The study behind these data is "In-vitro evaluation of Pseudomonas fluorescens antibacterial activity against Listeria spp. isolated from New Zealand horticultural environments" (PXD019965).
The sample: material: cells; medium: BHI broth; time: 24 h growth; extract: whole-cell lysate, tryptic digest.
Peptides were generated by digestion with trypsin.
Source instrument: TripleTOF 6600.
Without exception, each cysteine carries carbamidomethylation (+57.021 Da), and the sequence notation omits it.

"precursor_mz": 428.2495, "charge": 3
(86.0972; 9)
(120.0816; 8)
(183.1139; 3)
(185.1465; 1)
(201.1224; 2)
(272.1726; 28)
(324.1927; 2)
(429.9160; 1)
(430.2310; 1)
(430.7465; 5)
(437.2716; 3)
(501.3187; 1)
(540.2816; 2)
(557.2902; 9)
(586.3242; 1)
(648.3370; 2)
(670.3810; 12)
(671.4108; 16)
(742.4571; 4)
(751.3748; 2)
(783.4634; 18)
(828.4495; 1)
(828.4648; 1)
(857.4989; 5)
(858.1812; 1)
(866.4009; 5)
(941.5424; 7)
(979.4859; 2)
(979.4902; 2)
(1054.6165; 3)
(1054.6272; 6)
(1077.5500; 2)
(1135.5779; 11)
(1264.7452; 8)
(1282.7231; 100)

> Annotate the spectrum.
272.1726 (y2 +PR); 828.4648 (y7); 941.5424 (y8 +L); 1054.6272 (y9 +L); 324.1927 (b3-H2O); 437.2716 (b4-H2O); 201.1224 (a2); 86.0972 (immonium L/I)

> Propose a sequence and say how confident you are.
EVLLELAKDPR 99%